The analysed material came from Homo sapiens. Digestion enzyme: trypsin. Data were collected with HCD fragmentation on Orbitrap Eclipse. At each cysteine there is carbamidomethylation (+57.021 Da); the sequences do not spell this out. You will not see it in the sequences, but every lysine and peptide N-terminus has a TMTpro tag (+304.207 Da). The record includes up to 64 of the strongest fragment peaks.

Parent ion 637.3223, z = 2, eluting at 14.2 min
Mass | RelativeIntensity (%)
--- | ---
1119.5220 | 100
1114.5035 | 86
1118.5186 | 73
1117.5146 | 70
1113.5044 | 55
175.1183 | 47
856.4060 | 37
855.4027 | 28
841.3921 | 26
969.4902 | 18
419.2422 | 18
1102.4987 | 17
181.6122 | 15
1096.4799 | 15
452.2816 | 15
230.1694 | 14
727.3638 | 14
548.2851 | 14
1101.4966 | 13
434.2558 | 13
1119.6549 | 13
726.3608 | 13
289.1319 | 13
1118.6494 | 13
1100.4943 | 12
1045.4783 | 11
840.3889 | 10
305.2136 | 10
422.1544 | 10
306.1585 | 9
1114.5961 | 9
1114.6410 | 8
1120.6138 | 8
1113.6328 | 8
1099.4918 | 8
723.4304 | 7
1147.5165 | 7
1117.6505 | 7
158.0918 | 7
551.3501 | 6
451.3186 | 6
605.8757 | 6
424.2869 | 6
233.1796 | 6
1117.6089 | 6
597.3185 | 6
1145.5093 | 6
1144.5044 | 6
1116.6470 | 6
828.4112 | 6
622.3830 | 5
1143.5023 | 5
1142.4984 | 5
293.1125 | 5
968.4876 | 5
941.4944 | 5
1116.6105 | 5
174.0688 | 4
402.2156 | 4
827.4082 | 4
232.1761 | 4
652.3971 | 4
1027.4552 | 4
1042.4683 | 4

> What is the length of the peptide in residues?
Number of residues: 7.

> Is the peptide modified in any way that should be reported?
Nope.

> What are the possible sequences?
EYEEIMR
ID confidence: 99%

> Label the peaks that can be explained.
175.1183  y1
306.1585  y2
419.2422  y3
548.2851  y4
840.3889  y6
434.2558  b1
597.3185  b2
726.3608  b3
855.4027  b4
968.4876  b5
158.0918  y1-NH3
289.1319  y2-NH3
402.2156  y3-NH3
827.4082  a4
305.2136  tag ion